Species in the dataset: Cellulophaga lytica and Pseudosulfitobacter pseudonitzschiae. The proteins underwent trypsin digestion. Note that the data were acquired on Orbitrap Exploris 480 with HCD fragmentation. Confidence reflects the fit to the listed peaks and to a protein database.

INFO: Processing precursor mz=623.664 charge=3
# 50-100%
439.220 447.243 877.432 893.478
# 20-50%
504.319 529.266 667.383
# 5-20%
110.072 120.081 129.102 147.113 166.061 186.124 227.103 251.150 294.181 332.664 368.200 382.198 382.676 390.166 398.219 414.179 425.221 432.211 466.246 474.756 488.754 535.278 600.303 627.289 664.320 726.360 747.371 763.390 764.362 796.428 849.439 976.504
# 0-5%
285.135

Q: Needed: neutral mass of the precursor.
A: Mass (neutral) 1867.970 Da, computed as (m/z − 1.00728) × 3.

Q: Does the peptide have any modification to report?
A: The answer is no.

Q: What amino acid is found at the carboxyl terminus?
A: Lysine, written K.

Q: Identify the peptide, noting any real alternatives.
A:
1) IHFHEVNVPEYPLFK	99%

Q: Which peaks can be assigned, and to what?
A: 110.07: imm H; 120.08: imm F; 129.10: y1-H2O; 147.11: y1; 227.10: int(PE); 251.15: b2; 285.14: int(HF); 294.18: y2; 332.66: b5^2; 382.20: b6^2; 390.17: int(PEY); 398.22: b3; 414.18: int(FHE); 439.22: b7^2; 447.24: y7^2; 488.75: b8^2; 504.32: y4; 535.28: b4; 600.30: int(PEYPL); 664.32: b5; 667.38: y5; 747.37: int(PEYPLF); 763.39: b6; 796.43: y6; 849.44: a7; 877.43: b7; 893.48: y7; 976.50: b8